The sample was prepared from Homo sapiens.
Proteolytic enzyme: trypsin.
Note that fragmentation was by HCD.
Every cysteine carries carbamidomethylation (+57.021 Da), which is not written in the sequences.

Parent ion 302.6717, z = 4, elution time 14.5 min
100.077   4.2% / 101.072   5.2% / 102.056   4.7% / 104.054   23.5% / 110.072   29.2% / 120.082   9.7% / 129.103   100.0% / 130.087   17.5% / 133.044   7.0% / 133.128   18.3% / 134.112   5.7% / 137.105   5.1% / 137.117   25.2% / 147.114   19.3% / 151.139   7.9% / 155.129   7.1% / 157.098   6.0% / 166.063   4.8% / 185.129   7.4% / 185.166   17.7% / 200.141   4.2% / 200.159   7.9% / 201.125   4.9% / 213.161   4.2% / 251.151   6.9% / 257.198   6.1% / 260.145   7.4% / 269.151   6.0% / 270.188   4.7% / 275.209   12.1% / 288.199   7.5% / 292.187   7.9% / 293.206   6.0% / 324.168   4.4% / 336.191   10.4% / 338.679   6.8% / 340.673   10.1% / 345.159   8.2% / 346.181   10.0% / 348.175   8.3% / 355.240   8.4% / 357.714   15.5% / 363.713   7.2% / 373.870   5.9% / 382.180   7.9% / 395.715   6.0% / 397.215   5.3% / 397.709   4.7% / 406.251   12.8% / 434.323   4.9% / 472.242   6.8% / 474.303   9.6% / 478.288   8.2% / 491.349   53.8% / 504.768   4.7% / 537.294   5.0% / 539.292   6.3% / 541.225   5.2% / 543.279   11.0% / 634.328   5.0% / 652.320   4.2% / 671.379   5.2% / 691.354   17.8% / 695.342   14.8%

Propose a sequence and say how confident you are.
  AKKVEDMMKK | 99%

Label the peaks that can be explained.
147.114,y(1)
275.209,y(2)
406.251,y(3)
537.294,y(4)
269.151,y(4)++
652.320,y(5)
504.768,y(8)++
200.141,b(2)
671.379,b(6)
336.191,b(6)++
129.103,y(1)-H2O
130.087,y(1)-NH3
257.198,y(2)-H2O
382.180,y(6)-H2O++
102.056,immonium E
104.054,immonium M

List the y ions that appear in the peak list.
y1, y2, y3, y4, y5 and y8.

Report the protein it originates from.
Elongation factor 2 (EEF2, P13639), residues 250 to 259.

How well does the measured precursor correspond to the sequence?
The calculated value is m/z 302.6689, and the resulting error is +9.3 ppm.